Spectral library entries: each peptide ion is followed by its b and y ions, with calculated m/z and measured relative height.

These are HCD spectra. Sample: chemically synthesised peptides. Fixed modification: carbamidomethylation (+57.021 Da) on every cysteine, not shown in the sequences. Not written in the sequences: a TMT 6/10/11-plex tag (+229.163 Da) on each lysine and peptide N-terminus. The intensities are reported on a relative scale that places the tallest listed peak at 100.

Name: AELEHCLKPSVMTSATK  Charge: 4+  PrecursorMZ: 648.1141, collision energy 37
mz=239.165 | abundance=3 | ion=y2++
mz=301.207 | abundance=6 | ion=b1+
mz=376.276 | abundance=54 | ion=y1+
mz=405.221 | abundance=54 | ion=b5++
mz=430.250 | abundance=22 | ion=b2+
mz=477.323 | abundance=71 | ion=y2+
mz=480.608 | abundance=100 | ion=b8+++
mz=485.237 | abundance=45 | ion=b6++
mz=503.302 | abundance=14 | ion=y10+++
mz=512.958 | abundance=4 | ion=b9+++
mz=541.779 | abundance=12 | ion=b7++
mz=541.969 | abundance=29 | ion=b10+++
mz=543.334 | abundance=25 | ion=b3+
mz=548.361 | abundance=43 | ion=y3+
mz=574.992 | abundance=19 | ion=b11+++
mz=575.821 | abundance=3 | ion=y9++
mz=618.672 | abundance=12 | ion=b12+++
mz=635.393 | abundance=68 | ion=y4+
mz=640.027 | abundance=1 | ion=y13+++
mz=652.355 | abundance=3 | ion=b13+++
mz=672.377 | abundance=97 | ion=b4+
mz=681.365 | abundance=3 | ion=b14+++
mz=720.408 | abundance=72 | ion=b8++
mz=736.440 | abundance=52 | ion=y5+
mz=754.450 | abundance=19 | ion=y10++
mz=809.435 | abundance=19 | ion=b5+
mz=810.992 | abundance=14 | ion=y11++
mz=812.450 | abundance=23 | ion=b10++
mz=861.984 | abundance=16 | ion=b11++
mz=867.481 | abundance=23 | ion=y6+
mz=891.007 | abundance=17 | ion=y12++
mz=927.505 | abundance=10 | ion=b12++
mz=959.536 | abundance=3 | ion=y13++
mz=966.549 | abundance=3 | ion=y7+
mz=969.466 | abundance=6 | ion=b6+
mz=978.028 | abundance=3 | ion=b13++
mz=1053.581 | abundance=3 | ion=y8+
mz=1082.550 | abundance=4 | ion=b7+
mz=1150.634 | abundance=19 | ion=y9+

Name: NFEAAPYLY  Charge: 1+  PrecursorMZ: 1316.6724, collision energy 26
mz=344.213 | abundance=4 | ion=b1+
mz=491.282 | abundance=4 | ion=b2+
mz=555.281 | abundance=4 | ion=y4+
mz=620.324 | abundance=17 | ion=b3+
mz=626.318 | abundance=2 | ion=y5+
mz=691.361 | abundance=34 | ion=b4+
mz=762.398 | abundance=100 | ion=b5+
mz=859.451 | abundance=3 | ion=b6+
mz=1022.514 | abundance=18 | ion=b7+
mz=1135.599 | abundance=26 | ion=b8+

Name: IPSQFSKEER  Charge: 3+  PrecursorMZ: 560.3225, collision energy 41
mz=175.119 | abundance=55 | ion=y1+
mz=304.162 | abundance=46 | ion=y2+
mz=343.254 | abundance=85 | ion=b1+
mz=395.735 | abundance=2 | ion=y4++
mz=433.204 | abundance=4 | ion=y3+
mz=439.251 | abundance=2 | ion=y5++
mz=440.307 | abundance=3 | ion=b2+
mz=512.785 | abundance=4 | ion=y6++
mz=527.339 | abundance=13 | ion=b3+
mz=576.814 | abundance=5 | ion=y7++
mz=620.330 | abundance=12 | ion=y8++
mz=623.882 | abundance=3 | ion=b7++
mz=655.398 | abundance=14 | ion=b4+
mz=668.857 | abundance=100 | ion=y9++
mz=688.403 | abundance=6 | ion=b8++
mz=752.924 | abundance=5 | ion=b9++
mz=790.462 | abundance=2 | ion=y4+
mz=802.466 | abundance=3 | ion=b5+
mz=877.494 | abundance=6 | ion=y5+
mz=889.498 | abundance=2 | ion=b6+
mz=1024.562 | abundance=7 | ion=y6+
mz=1152.621 | abundance=3 | ion=y7+
mz=1239.653 | abundance=6 | ion=y8+
mz=1336.706 | abundance=11 | ion=y9+

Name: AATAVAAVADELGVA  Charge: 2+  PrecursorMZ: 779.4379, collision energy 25
mz=189.123 | abundance=4 | ion=y2+
mz=359.229 | abundance=11 | ion=y4+
mz=544.329 | abundance=7 | ion=b4+
mz=643.398 | abundance=36 | ion=b5+
mz=714.435 | abundance=39 | ion=b6+
mz=785.472 | abundance=96 | ion=b7+
mz=884.540 | abundance=100 | ion=b8+
mz=955.577 | abundance=50 | ion=b9+
mz=1070.604 | abundance=21 | ion=b10+
mz=1199.647 | abundance=25 | ion=b11+
mz=1312.731 | abundance=4 | ion=b12+
mz=1369.752 | abundance=7 | ion=b13+

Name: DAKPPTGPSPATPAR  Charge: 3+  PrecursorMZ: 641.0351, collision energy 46
mz=175.119 | abundance=73 | ion=y1+
mz=246.156 | abundance=3 | ion=y2+
mz=306.677 | abundance=6 | ion=y6++
mz=343.209 | abundance=36 | ion=y3+
mz=345.197 | abundance=100 | ion=b1+
mz=387.250 | abundance=57 | ion=b3++
mz=398.719 | abundance=1 | ion=y8++
mz=416.234 | abundance=51 | ion=b2+
mz=427.230 | abundance=10 | ion=y9++
mz=435.776 | abundance=28 | ion=b4++
mz=444.257 | abundance=12 | ion=y4+
mz=515.294 | abundance=9 | ion=y5+
mz=526.280 | abundance=3 | ion=y11++
mz=534.826 | abundance=27 | ion=b6++
mz=563.337 | abundance=46 | ion=b7++
mz=574.807 | abundance=13 | ion=y12++
mz=611.863 | abundance=5 | ion=b8++
mz=612.346 | abundance=44 | ion=y6+
mz=655.379 | abundance=31 | ion=b9++
mz=699.378 | abundance=13 | ion=y7+
mz=703.906 | abundance=3 | ion=b10++
mz=739.424 | abundance=6 | ion=b11++
mz=773.492 | abundance=26 | ion=b3+
mz=788.954 | abundance=3 | ion=y14++
mz=796.431 | abundance=27 | ion=y8+
mz=853.453 | abundance=39 | ion=y9+
mz=870.545 | abundance=2 | ion=b4+
mz=954.500 | abundance=19 | ion=y10+
mz=1051.553 | abundance=35 | ion=y11+
mz=1068.645 | abundance=2 | ion=b6+
mz=1125.667 | abundance=2 | ion=b7+
mz=1148.606 | abundance=67 | ion=y12+

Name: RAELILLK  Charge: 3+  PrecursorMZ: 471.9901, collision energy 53
mz=193.639 | abundance=30 | ion=b1++
mz=229.158 | abundance=7 | ion=b2++
mz=293.679 | abundance=100 | ion=b3++
mz=350.221 | abundance=10 | ion=b4++
mz=376.276 | abundance=29 | ion=y1+
mz=386.271 | abundance=9 | ion=b1+
mz=406.763 | abundance=3 | ion=b5++
mz=457.308 | abundance=4 | ion=b2+
mz=489.360 | abundance=14 | ion=y2+
mz=586.351 | abundance=20 | ion=b3+
mz=602.444 | abundance=4 | ion=y3+
mz=699.435 | abundance=9 | ion=b4+
mz=812.519 | abundance=3 | ion=b5+

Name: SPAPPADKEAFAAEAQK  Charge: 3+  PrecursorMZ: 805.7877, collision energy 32
mz=317.202 | abundance=100 | ion=b1+
mz=376.276 | abundance=21 | ion=y1+
mz=414.255 | abundance=1 | ion=b2+
mz=485.292 | abundance=41 | ion=b3+
mz=504.334 | abundance=12 | ion=y2+
mz=575.371 | abundance=25 | ion=y3+
mz=582.345 | abundance=3 | ion=b4+
mz=611.863 | abundance=9 | ion=b8++
mz=676.385 | abundance=26 | ion=b9++
mz=704.414 | abundance=13 | ion=y4+
mz=711.903 | abundance=21 | ion=b10++
mz=750.435 | abundance=3 | ion=b6+
mz=775.451 | abundance=26 | ion=y5+
mz=775.951 | abundance=95 | ion=y10++
mz=785.438 | abundance=27 | ion=b11++
mz=820.956 | abundance=23 | ion=b12++
mz=833.464 | abundance=5 | ion=y11++
mz=846.488 | abundance=15 | ion=y6+
mz=856.475 | abundance=15 | ion=b13++
mz=865.462 | abundance=31 | ion=b7+
mz=917.509 | abundance=8 | ion=y13++
mz=920.996 | abundance=17 | ion=b14++
mz=956.514 | abundance=7 | ion=b15++
mz=966.036 | abundance=47 | ion=y14++
mz=993.557 | abundance=8 | ion=y7+
mz=1001.554 | abundance=4 | ion=y15++
mz=1020.544 | abundance=5 | ion=b16++
mz=1050.080 | abundance=45 | ion=y16++
mz=1064.594 | abundance=8 | ion=y8+
mz=1193.636 | abundance=3 | ion=y9+